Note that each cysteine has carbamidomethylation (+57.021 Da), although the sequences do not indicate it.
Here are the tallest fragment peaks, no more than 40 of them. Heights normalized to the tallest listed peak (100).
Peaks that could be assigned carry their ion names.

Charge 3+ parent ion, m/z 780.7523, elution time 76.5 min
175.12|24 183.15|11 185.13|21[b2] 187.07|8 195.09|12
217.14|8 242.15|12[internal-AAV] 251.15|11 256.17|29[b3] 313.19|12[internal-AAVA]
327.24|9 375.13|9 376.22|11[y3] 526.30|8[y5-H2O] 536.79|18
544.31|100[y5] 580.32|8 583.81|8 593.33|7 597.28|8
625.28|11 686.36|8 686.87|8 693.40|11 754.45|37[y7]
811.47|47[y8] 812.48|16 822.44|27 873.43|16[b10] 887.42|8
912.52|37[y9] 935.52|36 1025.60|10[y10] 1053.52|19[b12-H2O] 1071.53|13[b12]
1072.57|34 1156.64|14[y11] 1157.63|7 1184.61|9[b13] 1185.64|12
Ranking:
1. IAAVATSGSDPTIMLTGPIPATQK (0.90)
Molecular formula: C102H174N26O34S
Theoretical neutral mass: 2339.2406 Da
Precursor mass error: -2.4 ppm
Explained intensity: 55%
Backbone bonds with an ion: 11 of 23
Organism: Myxococcus xanthus
Probably co-isolated: GMGELHLEIYIER (2+), giving y1 175.12 | b4 375.13 | b6 625.28 | y5 693.40 | y6 822.44 | y7 935.52 | y8 1072.57

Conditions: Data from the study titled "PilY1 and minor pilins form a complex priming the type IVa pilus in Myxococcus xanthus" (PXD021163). Taxonomy: Myxococcus xanthus DK 1622. Sample details: strain: DK1622 derivative. The digestion used trypsin. Data acquired on Q Exactive.